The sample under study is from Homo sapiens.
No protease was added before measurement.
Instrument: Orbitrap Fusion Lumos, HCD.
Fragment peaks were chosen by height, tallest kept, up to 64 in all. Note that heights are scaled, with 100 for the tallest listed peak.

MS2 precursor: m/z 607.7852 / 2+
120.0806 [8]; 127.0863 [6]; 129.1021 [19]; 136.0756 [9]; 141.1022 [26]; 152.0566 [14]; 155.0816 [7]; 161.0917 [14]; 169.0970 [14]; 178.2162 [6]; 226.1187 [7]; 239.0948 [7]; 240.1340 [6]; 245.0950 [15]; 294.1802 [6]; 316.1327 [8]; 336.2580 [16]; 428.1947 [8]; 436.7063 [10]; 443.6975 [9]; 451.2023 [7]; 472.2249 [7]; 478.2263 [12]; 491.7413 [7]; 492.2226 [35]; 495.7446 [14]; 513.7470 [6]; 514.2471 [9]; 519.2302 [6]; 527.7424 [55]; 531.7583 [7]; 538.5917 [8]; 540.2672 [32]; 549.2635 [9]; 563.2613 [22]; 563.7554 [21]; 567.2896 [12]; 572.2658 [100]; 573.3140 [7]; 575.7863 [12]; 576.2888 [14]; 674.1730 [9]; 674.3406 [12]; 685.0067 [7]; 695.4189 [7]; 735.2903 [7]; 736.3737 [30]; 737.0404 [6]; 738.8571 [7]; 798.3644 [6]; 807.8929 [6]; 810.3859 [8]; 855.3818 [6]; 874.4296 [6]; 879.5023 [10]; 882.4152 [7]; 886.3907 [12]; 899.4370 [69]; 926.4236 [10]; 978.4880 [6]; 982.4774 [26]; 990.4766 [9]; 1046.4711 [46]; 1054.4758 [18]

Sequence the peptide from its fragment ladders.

With a charge of 2+, the precursor at m/z 607.7852 amounts to 1213.556 Da as a neutral molecule.

y series (read from the C-terminus; start 19.018, water plus a proton):
y2 161.0917: +142.0739 = tentatively A + A
y(n) 573.3140: +412.2223 = a gap, not read here
y(n) 736.3737: +163.0597 = Y
y(n) 899.4370: +163.0633 = Y
y(n) 1046.4711: +147.0341 = M(+15.99)
From the final y ion to the whole peptide (MH+): 168.09 = a gap that fits A + P (order open)

Starting from a proton (1.007), the b series reads from the N-terminus:
b2 169.0970: +168.0897 = a gap that fits A + P (order open)
b3 316.1327: +147.0357 = M(+15.99)
b(n) 798.3644: +482.2317 = a gap, not read here
b(n) 855.3818: +57.0174 = G
b(n) 926.4236: +71.0418 = A
b(n) 1054.4758: +128.0522 = Q
MH+ less water exceeds the last b ion by 142.08, corresponding to tentatively A + A

The complement of y 573.3140 lies 156.11 from b 798.3644: R

What the steps support is {168.0897}M(+15.99)YYRGAQ{142.0739}; they leave the rest open.

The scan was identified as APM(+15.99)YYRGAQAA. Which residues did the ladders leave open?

168.0897 Da is AP, whose residues add up to 168.090.
142.0739 Da is AA, whose residues add up to 142.074.
Whole peptide: calculated 1213.555 Da, measured 1213.556.

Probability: 0.99
Marked peaks:
y2: 161.0917
y6: 573.3140
y7: 736.3737
y8: 899.4370
y9: 1046.4711
y10(2+): 572.2658
b2: 169.0970
b3: 316.1327
b6: 798.3644
b7: 855.3818
b7(2+): 428.1947
b8: 926.4236
b9: 1054.4758
b9(2+): 527.7424
b10(2+): 563.2613
y8-NH3: 882.4152
y9-CH4SO: 982.4774
y10-CH4SO(2+): 540.2672
y10-NH3(2+): 563.7554
b9-CH4SO: 990.4766
b9-NH3(2+): 519.2302
a2: 141.1022
parent-CH4SO(2+): 575.7863
int PM(+15.99): 245.0950
Y immonium: 136.0756
parent-CH4SO(2+) 13C: 576.2888